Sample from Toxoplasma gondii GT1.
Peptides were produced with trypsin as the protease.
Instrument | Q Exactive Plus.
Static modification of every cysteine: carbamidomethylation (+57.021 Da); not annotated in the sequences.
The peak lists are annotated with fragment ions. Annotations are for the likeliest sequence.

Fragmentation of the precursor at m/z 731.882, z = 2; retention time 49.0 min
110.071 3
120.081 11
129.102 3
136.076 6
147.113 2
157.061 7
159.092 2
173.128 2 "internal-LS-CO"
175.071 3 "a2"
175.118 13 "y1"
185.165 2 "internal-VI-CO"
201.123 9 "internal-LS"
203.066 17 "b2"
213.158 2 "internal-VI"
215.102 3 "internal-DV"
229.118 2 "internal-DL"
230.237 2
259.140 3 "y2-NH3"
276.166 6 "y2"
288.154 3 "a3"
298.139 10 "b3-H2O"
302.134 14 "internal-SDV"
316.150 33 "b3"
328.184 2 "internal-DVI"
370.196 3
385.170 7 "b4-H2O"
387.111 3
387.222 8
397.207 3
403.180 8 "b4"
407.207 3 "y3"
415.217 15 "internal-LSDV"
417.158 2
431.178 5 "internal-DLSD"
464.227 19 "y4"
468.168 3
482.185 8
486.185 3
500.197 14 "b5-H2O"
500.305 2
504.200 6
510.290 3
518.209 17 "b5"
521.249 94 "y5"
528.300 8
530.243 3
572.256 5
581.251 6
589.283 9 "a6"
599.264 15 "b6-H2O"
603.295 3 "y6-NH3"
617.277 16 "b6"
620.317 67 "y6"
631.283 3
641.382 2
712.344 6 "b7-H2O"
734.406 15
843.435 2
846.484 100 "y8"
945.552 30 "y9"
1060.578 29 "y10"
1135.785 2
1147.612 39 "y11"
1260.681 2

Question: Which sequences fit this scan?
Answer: SDLSDVILVGGMTR
Match confidence: near certain
Competing matches: none

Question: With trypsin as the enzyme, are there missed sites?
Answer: Missed cleavages: none.